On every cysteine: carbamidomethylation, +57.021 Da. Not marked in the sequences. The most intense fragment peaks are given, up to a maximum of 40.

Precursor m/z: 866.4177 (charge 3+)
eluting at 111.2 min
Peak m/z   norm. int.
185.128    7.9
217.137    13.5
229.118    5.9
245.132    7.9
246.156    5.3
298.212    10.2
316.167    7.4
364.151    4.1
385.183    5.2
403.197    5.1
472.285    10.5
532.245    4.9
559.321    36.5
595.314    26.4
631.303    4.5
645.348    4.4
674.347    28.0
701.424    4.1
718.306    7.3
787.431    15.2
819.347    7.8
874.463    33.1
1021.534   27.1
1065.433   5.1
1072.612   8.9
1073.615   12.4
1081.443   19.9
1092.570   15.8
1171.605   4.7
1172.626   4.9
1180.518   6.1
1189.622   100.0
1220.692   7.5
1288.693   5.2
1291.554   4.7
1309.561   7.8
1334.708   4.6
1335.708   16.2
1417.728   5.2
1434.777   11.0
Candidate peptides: {"MITDAGETFDVEVPAFSLDSPLSR": 0.99}
Mods: none
Formula: C114H177N27O40S
Precursor error: -2.1 ppm
Bonds covered: 15 of 23
From protein: Protein ApaG (apaG, A0ABX6ED09)
Location: 103-126
Measured neutral mass: 2596.231 Da
Residues whose order the peaks leave open: M1-I2, T3-A5, G6-E7, F9-D10, P21-R24
Assigned peaks: a_2 = 217.137, int VE = 229.118, b_2 = 245.132, int PAF = 316.167, int TFD = 364.151, int PAFS = 403.197, y_4 = 472.285, b_5 = 532.245, y_5 = 559.321, y_11 2+ = 595.314, y_6 = 674.347, b_7 = 718.306, y_7 = 787.431, b_8 = 819.347, y_8 = 874.463, y_9 = 1021.534, b_10 = 1081.443, y_10 = 1092.570, y_11-H2O = 1171.605, b_11 = 1180.518, y_11 = 1189.622, y_12 = 1288.693, b_12-H2O = 1291.554, b_12 = 1309.561, y_13 = 1417.728

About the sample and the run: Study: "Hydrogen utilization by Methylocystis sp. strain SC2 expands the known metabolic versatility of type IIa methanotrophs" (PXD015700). The sample was sourced from Methylocystis hydrogenophila. The sample: strain: SC2; material: cells. Enzyme: trypsin. The data come from Q Exactive.